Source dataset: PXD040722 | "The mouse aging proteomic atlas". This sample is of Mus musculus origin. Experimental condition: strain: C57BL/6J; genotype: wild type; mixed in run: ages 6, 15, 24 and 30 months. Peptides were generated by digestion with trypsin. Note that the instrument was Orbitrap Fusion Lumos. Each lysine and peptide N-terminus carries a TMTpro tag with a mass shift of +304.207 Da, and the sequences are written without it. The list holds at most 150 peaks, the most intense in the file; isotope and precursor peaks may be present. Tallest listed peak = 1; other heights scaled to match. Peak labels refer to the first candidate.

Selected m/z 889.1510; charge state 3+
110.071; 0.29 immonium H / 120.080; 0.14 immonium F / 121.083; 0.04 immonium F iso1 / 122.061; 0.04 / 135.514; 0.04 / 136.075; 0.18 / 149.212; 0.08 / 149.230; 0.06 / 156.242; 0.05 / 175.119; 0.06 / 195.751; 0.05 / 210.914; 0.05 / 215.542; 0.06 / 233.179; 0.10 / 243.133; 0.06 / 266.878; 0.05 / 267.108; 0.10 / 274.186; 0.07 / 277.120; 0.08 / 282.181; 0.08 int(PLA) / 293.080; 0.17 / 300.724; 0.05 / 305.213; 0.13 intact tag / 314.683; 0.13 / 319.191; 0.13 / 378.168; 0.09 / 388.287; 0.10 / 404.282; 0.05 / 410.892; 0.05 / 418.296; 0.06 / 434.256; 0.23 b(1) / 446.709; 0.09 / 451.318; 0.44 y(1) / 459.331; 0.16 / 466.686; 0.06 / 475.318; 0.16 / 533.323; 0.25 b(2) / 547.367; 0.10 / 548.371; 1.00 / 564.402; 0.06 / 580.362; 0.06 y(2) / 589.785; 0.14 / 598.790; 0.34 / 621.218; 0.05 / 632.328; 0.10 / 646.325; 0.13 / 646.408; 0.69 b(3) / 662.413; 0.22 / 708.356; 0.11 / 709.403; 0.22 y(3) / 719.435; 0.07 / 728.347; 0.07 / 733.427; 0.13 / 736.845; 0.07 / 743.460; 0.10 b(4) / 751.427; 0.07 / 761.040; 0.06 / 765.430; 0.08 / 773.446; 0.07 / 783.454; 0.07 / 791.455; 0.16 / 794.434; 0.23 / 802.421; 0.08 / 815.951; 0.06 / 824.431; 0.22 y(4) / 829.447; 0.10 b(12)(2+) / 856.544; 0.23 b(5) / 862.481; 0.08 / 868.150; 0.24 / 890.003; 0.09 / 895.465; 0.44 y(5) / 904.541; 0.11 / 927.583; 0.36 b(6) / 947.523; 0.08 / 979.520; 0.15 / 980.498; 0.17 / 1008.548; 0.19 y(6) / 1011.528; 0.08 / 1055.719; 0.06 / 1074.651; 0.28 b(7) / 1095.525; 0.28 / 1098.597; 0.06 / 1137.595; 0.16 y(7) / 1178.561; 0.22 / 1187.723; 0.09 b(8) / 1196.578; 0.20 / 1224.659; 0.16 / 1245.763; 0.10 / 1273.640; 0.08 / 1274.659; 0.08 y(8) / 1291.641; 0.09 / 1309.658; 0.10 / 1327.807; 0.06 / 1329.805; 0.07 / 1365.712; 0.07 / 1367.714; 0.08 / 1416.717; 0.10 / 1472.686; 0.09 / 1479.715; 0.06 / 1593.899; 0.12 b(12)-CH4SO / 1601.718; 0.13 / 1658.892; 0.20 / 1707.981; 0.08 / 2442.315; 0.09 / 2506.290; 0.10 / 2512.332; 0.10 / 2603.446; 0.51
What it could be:
- EVLPLAFLGM[+15.9949]HEIADEEK 99%
Modifications: oxidation on M10 | Intensity explained: 33% | Backbone bonds with an ion: 16 of 17 | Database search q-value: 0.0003 | Taxon: Mus musculus | Order not shown by the fragments: G9-M10